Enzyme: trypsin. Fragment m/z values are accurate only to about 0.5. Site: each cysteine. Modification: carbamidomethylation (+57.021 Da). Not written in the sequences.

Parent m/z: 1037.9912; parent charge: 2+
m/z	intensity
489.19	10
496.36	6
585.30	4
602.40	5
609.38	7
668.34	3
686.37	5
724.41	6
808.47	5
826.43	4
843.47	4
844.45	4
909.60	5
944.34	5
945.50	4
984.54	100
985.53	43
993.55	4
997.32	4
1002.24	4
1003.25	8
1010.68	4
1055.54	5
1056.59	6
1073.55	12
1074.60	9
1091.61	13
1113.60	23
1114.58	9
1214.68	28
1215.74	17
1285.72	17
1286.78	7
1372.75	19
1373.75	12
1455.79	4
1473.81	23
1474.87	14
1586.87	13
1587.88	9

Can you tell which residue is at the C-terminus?
Arginine, i.e. R.

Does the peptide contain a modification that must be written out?
Yes, the peptide has oxidation on M1.

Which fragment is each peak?
489.19	b4
496.36	y4
585.30	b5-NH3
602.40	b5
609.38	y5
686.37	b6-NH3
724.41	y6
843.47	b8-H2O
844.45	b8-NH3
984.54	y8
985.53	y8 13C
1073.55	b10-H2O
1091.61	b10
1113.60	y9
1114.58	y9 13C
1214.68	y10
1215.74	y10 13C
1285.72	y11
1286.78	y11 13C
1372.75	y12
1373.75	y12 13C
1455.79	y13-H2O
1473.81	y13
1474.87	y13 13C
1586.87	y14
1587.88	y14 13C

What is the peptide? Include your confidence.
M[Oxidation]NNILTSATEPYDLSFSR [0.99]

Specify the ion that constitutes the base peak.
The signal at m/z 984.54 corresponds to y8, namely the last 8 residues (PYDLSFSR), charge 1+.

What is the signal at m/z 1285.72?
The ion y11 gives the peak at m/z 1285.72; it corresponds to the last 11 residues (ATEPYDLSFSR), charge 1+.

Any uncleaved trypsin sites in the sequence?
Missed cleavages: none.

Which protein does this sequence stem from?
Protein shisa-6 (Shisa6, Q3UH99, Mus musculus), residues 296 to 313; it is shared, with other genes numbering 2.